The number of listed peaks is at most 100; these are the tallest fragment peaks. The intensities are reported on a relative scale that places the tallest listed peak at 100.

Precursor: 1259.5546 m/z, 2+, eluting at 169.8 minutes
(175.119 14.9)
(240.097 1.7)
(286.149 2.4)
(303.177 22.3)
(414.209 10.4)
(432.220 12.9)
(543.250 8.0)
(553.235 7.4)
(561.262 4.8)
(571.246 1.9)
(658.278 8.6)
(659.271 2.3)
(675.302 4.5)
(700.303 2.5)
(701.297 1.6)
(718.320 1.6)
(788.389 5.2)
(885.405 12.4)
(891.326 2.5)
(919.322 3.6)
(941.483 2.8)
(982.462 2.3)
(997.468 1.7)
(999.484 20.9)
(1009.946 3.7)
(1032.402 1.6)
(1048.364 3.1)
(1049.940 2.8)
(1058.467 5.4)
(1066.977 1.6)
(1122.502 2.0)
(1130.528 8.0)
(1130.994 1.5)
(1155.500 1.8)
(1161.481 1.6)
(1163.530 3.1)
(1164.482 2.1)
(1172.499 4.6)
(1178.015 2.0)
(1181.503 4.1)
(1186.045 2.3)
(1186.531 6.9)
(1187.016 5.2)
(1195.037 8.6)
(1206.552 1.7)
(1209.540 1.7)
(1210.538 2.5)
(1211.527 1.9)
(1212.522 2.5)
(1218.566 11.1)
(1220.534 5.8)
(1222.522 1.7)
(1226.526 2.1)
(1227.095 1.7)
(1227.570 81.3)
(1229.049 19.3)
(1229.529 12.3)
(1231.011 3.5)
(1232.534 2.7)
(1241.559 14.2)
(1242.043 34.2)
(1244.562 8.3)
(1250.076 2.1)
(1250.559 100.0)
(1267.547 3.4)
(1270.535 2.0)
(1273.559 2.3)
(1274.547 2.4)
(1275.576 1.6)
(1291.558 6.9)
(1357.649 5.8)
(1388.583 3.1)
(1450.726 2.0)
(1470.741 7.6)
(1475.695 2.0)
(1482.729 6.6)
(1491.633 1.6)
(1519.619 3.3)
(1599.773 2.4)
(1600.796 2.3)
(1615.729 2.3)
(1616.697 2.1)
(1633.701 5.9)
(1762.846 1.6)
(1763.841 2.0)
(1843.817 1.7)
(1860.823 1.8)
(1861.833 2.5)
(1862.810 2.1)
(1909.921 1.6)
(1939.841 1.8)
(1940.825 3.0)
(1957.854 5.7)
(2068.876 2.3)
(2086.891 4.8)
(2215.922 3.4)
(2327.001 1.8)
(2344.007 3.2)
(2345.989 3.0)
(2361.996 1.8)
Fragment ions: -
Plausible peptides: unassigned
Neutral mass: 2517.095 Da

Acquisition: Organism: Arabidopsis thaliana. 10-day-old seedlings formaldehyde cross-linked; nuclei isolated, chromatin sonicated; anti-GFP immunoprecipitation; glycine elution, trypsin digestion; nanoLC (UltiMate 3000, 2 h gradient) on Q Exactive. Recorded for this sample: material: seedling nuclei; time: 10 days old; genotype: DEK3-GFP wild type; treatment: GFP immunoprecipitation; extract: anti-GFP pull-down of cross-linked nuclear extract. Proteins were digested with trypsin. MS2 spectra: HCD, acquired on Q Exactive.